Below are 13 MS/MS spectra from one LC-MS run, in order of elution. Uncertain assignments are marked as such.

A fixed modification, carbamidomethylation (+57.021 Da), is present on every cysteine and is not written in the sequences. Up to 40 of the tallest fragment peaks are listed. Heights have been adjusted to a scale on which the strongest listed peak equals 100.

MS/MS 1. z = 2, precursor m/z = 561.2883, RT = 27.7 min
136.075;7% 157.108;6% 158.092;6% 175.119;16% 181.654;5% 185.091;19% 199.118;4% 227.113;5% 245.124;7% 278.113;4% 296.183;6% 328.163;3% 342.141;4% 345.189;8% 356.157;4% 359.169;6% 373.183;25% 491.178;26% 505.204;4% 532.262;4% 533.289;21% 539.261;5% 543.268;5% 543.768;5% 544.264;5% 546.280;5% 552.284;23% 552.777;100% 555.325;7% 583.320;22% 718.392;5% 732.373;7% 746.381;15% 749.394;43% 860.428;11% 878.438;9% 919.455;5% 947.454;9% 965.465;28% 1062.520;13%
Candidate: RSDGLW[Trp->Kynurenin]EVR (very likely, 85%); alternatively anything else (long shot, 15%)
PTMs: oxidation to kynurenine on W6 | Mass error: -0.4 ppm | Intensity explained: 48% | Bond coverage: 4 of 8 | From protein: Cholesterol oxidase (choD, P9WMV9) | Neutral mass: 1120.562 Da | Stretches of unproven order: G4-V8
Ions assigned: y1-H2O+ 157.108, y1-NH3+ 158.092, y1+ 175.119, b2-NH3+ 227.113, b3-NH3+ 342.141, b3+ 359.169, precursor-H2O++ 552.284, precursor-NH3++ 552.777, y6-NH3+ 746.381, y7-H2O+ 860.428, y7+ 878.438, a8+ 919.455, b8+ 947.454, y8+ 965.465

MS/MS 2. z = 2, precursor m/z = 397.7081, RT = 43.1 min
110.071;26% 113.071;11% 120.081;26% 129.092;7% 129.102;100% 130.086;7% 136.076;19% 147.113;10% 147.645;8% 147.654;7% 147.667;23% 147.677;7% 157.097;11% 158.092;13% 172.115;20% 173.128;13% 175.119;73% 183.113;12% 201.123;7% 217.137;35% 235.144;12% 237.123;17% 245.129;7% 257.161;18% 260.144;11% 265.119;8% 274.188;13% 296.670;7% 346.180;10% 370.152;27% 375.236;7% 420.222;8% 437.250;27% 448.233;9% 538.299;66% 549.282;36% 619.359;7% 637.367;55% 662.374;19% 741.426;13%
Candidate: MITAMAR with an M+1 precursor (very likely, 95%)
PTMs: none | Intensity explained: 23% | Bond coverage: 3 of 6 | From protein: Bifunctional (p)ppGpp synthase/hydrolase RelA (relA, P9WHG9) | Neutral mass: 793.402 Da (M+1 peak) | Stretches of unproven order: M1-I2, A4-A6
Ions assigned: y1-NH3+ 158.092, y1+ 175.119, a2+ 217.137, b2+ 245.129, b3+ 346.180, y4+ 448.233, y5+ 549.282

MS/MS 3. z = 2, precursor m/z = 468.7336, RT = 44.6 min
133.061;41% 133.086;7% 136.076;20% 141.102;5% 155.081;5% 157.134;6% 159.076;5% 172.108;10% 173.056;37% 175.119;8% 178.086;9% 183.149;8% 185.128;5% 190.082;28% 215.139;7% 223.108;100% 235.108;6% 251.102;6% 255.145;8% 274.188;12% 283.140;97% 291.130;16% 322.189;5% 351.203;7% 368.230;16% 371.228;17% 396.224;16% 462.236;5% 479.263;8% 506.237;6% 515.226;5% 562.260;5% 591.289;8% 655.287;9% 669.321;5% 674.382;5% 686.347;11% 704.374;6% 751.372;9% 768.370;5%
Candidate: APIGW[Trp->Kynurenin]NM[Oxidation]K (long shot, 30%); alternatively anything else (likely, 70%)
Neutral mass: 935.453 Da
Ions assigned: a2+ 141.102, y5-CH4SO+ 591.289, y5+ 655.287, y6-CH4SO+ 704.374, y6+ 768.370

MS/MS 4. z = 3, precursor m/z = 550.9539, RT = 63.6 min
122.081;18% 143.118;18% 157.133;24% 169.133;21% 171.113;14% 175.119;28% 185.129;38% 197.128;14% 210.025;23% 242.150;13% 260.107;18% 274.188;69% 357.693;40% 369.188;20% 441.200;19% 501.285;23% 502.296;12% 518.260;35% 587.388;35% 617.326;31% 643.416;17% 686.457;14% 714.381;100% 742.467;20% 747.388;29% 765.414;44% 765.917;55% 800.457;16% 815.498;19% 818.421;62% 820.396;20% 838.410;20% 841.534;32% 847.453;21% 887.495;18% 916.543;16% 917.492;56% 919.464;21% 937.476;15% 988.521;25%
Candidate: LGTGGHLDSVPVEDVR (very likely, 90%)
PTMs: none | Mass error: +1.6 ppm | Intensity explained: 38% | Bond coverage: 7 of 15 | From protein: ATP synthase subunit alpha (atpA, P9WPU7) | Neutral mass: 1649.840 Da | Stretches of unproven order: L1-G2, T3-S9, E13-D14
Ions assigned: a2+ 143.118, b2+ 171.113, y1+ 175.119, y2+ 274.188, y6++ 357.693, internal PVED 441.200, y4+ 518.260, y5+ 617.326, y6+ 714.381, b9-H2O+ 820.396, b9+ 838.410, b10-H2O+ 919.464, b10+ 937.476

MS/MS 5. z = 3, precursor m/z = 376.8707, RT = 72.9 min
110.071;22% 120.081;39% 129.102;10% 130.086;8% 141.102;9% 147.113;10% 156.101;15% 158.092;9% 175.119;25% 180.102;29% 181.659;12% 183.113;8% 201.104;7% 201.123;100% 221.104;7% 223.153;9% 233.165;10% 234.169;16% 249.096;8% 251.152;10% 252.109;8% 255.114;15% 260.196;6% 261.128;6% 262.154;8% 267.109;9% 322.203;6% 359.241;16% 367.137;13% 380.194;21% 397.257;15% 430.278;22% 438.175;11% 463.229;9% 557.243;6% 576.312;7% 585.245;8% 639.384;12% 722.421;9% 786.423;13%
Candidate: NHDAFLAALR with an M+1 precursor (near certain, 99%)
PTMs: none | Intensity explained: 30% | Bond coverage: 7 of 9 | From protein: Uncharacterized protein Rv1148c (Rv1148c, P9WM55) | Neutral mass: 1127.590 Da (M+1 peak) | Stretches of unproven order: N1-H2, A8-L9
Ions assigned: Imm-H 110.071, Imm-F 120.081, y1-NH3+ 158.092, y1+ 175.119, b2+ 252.109, y3+ 359.241, b3+ 367.137, y4+ 430.278, b4+ 438.175, b5+ 585.245

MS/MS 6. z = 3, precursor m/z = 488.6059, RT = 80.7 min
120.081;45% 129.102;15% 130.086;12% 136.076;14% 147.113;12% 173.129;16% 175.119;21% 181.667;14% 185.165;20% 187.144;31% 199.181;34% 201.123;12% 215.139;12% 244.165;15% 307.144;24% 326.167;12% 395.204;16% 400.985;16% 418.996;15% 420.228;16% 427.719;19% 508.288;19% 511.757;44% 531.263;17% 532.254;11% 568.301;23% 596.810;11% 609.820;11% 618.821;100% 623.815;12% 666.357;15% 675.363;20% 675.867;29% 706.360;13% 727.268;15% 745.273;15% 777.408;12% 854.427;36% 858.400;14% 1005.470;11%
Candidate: LLTLFGTEEQRR with an M+1 precursor (very likely, 90%)
PTMs: none | Intensity explained: 50% | Bond coverage: 5 of 11 | From protein: Probable acyl-CoA dehydrogenase FadE3 (fadE3, P96397) | Neutral mass: 1462.796 Da (M+1 peak) | Stretches of unproven order: F5-R11
Ions assigned: Imm-F 120.081, y1+ 175.119, internal LT-CO 187.144, a2+ 199.181, internal LT 215.139, y8++ 511.757, y9++ 568.301, y10-H2O++ 609.820, y10++ 618.821, y11-H2O++ 666.357, y11++ 675.363, y11++ iso1 675.867, y7-NH3+ 858.400, y8-NH3+ 1005.470

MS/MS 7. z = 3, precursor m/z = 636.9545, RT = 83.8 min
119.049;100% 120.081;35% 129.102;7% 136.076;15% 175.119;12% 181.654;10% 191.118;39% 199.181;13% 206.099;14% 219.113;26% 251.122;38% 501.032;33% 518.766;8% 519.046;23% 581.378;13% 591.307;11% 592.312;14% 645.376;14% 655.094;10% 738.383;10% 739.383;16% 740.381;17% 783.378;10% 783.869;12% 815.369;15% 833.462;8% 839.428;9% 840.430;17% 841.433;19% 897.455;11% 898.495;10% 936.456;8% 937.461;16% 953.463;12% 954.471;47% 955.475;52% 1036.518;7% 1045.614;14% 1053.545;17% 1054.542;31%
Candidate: MFSDDGVCVHDPLIM[Oxidation]R with an M+1 precursor (likely, 70%); alternatively anything else (long shot, 30%)
Neutral mass: 1907.842 Da (M+1 peak)
Ions assigned: Imm-F 120.081, y1+ 175.119, a2+ 251.122, y5-CH4SO+ 581.378, y5+ 645.376, y14-CH4SO++ 783.378, y14++ 815.369, y7-CH4SO+ 833.462, y7+ 897.455

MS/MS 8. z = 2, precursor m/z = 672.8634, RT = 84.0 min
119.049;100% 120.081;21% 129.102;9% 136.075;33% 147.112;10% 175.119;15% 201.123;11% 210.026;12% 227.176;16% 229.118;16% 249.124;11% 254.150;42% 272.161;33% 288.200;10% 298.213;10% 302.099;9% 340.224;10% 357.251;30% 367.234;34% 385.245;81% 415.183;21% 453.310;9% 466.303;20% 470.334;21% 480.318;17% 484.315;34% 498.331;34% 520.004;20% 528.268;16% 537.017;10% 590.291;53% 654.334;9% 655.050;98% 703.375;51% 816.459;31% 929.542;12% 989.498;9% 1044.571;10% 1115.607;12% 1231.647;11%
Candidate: IDADLLLGEQTR with an M+1 precursor (near certain, 99%)
PTMs: none | Intensity explained: 29% | Bond coverage: 7 of 11 | From protein: Uncharacterized protein Rv1366 (Rv1366, P9WLZ5) | Neutral mass: 1343.712 Da (M+1 peak) | Stretches of unproven order: I1-D2, G8-T11
Ions assigned: y1+ 175.119, a2+ 201.123, b2+ 229.118, a3+ 272.161, internal DAD 302.099, b4+ 415.183, b5+ 528.268, y5+ 590.291, y6+ 703.375, y7+ 816.459, y8+ 929.542, y9+ 1044.571, y10+ 1115.607

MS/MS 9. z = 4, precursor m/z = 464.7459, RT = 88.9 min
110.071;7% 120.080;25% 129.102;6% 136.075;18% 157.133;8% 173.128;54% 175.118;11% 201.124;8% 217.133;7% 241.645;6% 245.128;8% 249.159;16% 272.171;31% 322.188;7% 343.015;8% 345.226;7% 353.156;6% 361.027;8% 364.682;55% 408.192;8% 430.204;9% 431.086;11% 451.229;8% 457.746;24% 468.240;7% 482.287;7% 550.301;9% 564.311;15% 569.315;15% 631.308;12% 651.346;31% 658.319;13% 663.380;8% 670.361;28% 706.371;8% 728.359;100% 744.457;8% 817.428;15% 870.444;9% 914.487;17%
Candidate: ASTNHILGFPFTSHGLR with an M+1 precursor (very likely, 90%)
PTMs: none | Intensity explained: 26% | Bond coverage: 7 of 16 | From protein: Serine/threonine-protein kinase PknG (pknG, P9WI73) | Neutral mass: 1854.954 Da (M+1 peak) | Stretches of unproven order: A1-F9, G15-L16
Ions assigned: Imm-H 110.071, Imm-F 120.080, y1+ 175.118, y4++ 241.645, y3+ 345.226, internal TNH 353.156, y8++ 457.746, y4+ 482.287, y5+ 569.315, y6+ 670.361, y7+ 817.428, y8+ 914.487

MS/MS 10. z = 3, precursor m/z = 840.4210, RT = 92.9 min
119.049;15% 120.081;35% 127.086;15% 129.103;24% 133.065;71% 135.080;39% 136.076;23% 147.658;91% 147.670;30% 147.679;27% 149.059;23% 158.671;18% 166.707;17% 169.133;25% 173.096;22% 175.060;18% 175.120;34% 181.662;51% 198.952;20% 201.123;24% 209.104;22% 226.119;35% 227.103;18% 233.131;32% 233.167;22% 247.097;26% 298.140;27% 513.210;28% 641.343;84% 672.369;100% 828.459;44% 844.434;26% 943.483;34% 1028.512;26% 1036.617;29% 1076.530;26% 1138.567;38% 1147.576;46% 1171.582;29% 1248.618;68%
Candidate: AHGIYVPGQM[Oxidation]TVTGFDGVPEALSR with an M+1 precursor (very likely, 90%)
PTMs: oxidation on M10 | Intensity explained: 37% | Bond coverage: 8 of 23 | From protein: HTH-type transcriptional regulator Rv3575c (Rv3575c, P96857) | Neutral mass: 2518.241 Da (M+1 peak) | Stretches of unproven order: A1-H2, G3-V6, P7-V12, G14-F15, G17-V18, P19-S23
Ions assigned: Imm-F 120.081, Imm-Y 136.076, y1+ 175.120, b2+ 209.104, internal PEA 298.140, b6+ 641.343, y6+ 672.369, y8+ 828.459, y9+ 943.483, y11+ 1147.576, y12+ 1248.618

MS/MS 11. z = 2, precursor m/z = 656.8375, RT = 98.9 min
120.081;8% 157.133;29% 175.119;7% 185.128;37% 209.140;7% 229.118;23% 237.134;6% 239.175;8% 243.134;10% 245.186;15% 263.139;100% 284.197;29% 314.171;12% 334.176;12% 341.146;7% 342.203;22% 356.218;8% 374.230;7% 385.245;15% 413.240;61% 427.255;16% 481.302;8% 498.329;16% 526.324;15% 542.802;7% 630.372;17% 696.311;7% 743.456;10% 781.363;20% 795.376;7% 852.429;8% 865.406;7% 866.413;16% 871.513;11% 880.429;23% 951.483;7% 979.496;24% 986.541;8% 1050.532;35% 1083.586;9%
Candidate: LAESGWHVVAPF (near certain, 99%)
PTMs: none | Mass error: -0.6 ppm | Intensity explained: 45% | Bond coverage: 6 of 11 | From protein: Probable epoxide hydrolase EphC (Epoxide hydratase) (ephC, O06576) | Neutral mass: 1311.660 Da | Stretches of unproven order: L1-A2, S4-H7, P11-F12
Ions assigned: Imm-F 120.081, a2+ 157.133, b2+ 185.128, internal HV-CO 209.140, internal HV 237.134, y2+ 263.139, b3+ 314.171, y3+ 334.176, b7+ 781.363, b8+ 880.429, b9+ 979.496, b10+ 1050.532

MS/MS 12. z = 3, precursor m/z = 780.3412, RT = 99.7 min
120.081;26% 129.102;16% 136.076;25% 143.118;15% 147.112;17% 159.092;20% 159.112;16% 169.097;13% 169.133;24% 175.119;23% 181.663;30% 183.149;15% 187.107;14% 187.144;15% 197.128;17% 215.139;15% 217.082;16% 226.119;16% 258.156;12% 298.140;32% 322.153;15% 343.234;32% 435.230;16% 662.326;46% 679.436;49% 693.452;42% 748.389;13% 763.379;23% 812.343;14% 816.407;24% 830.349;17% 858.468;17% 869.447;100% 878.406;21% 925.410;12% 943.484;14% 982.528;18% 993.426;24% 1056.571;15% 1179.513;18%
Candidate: ETDEAGNLISEWDDTPEGFGR with an M+1 precursor (very likely, 90%)
PTMs: none | Intensity explained: 27% | Bond coverage: 7 of 20 | From protein: Transcription termination/antitermination protein NusA (nusA, P9WIV3) | Neutral mass: 2338.002 Da (M+1 peak) | Stretches of unproven order: E1-L8, I9-E11, P16-G20
Ions assigned: Imm-F 120.081, Imm-W 159.092, y1+ 175.119, y6+ 662.326, y7+ 763.379, b8-H2O+ 812.343, b8+ 830.349, y8+ 878.406, b9-H2O+ 925.410, y9+ 993.426, y10+ 1179.513

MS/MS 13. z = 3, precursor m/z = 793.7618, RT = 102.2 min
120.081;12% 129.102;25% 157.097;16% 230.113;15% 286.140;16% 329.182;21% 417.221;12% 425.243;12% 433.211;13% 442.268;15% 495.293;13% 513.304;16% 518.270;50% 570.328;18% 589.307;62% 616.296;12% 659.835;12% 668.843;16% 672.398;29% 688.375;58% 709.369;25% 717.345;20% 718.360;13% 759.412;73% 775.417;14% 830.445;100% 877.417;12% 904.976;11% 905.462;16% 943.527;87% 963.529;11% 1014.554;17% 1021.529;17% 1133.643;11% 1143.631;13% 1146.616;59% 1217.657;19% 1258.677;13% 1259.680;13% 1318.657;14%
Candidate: QTVIAGPPEQVDTVIAAVATQNR with an M+1 precursor (near certain, 99%)
PTMs: none | Intensity explained: 63% | Bond coverage: 15 of 22 | From protein: Phenolphthiocerol/phthiocerol polyketide synthase subunit D (ppsD, P9WQE3) | Neutral mass: 2378.264 Da (M+1 peak) | Stretches of unproven order: Q1-T2, P7-Q10, T13-V14, Q21-R23
Ions assigned: b2+ 230.113, b3+ 329.182, y3+ 417.221, b4-NH3+ 425.243, b4+ 442.268, b5-H2O+ 495.293, b5+ 513.304, y4+ 518.270, b6+ 570.328, y5+ 589.307, y6+ 688.375, y7+ 759.412, y8+ 830.445, y17++ 904.976, y9+ 943.527, b10+ 1021.529, y11+ 1143.631, y12+ 1258.677, y12+ iso1 1259.680, b13-H2O+ 1318.657

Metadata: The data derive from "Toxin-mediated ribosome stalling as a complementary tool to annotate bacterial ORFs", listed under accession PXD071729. The analysed material came from Mycobacterium tuberculosis H37Rv. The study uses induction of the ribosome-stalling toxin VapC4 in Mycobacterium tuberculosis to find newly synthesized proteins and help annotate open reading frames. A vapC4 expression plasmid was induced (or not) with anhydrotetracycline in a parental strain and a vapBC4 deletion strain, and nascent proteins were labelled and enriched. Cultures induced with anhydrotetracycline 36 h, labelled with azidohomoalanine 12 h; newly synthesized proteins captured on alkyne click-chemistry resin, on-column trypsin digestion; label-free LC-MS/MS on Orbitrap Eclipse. The digest was prepared with trypsin. Measurements were performed with Orbitrap Eclipse as the instrument.